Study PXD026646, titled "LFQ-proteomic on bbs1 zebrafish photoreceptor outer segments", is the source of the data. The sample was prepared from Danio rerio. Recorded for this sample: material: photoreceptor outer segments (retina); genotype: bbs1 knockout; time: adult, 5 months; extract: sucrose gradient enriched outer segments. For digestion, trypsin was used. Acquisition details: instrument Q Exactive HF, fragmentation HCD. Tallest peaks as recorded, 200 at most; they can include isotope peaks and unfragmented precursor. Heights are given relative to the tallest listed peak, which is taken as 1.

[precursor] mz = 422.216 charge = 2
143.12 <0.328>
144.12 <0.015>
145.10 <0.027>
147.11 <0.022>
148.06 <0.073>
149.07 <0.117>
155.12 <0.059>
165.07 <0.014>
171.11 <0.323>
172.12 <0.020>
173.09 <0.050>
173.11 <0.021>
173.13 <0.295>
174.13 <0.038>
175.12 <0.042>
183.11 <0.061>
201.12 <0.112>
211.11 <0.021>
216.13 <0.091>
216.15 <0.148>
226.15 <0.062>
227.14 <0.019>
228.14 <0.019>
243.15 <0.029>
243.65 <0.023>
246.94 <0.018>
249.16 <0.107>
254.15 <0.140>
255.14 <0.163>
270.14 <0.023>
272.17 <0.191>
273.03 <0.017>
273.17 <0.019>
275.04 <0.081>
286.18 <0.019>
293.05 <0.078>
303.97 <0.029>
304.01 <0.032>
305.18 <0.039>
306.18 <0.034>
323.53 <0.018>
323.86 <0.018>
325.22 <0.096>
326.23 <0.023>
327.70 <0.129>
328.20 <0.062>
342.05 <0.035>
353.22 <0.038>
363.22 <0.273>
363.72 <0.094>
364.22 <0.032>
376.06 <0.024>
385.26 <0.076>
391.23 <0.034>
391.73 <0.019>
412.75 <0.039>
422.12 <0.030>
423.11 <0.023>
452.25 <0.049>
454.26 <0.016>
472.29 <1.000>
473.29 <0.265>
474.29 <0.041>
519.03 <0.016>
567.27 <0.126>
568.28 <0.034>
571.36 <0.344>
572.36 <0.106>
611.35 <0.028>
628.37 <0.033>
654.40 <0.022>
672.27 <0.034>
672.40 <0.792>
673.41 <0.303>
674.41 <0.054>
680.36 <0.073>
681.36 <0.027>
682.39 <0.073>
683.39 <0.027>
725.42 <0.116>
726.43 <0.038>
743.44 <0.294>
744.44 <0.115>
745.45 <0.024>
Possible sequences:
1. YLDFSAK (highly likely)
Calculated monoisotopic mass: 842.4174 Da
Backbone bonds with an ion: 5 of 6
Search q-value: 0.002
Neutral mass: 842.417 Da
Order not fixed by the main ion series: S5-A6
Ion assignments:
- y1, 147.11
- y2-17, 201.12
- a2, 249.16
- y3, 305.18
- y4, 452.25
- y5, 567.27
- y5 M+1, 568.28
- y6, 680.36
- y6 M+1, 681.36
Likely also present: VATVSLPR [z=2] - b2 171.11, y1 175.12, y2 272.17, y3 385.26, y4 472.29, y5 571.36, y6 672.40, y7 743.44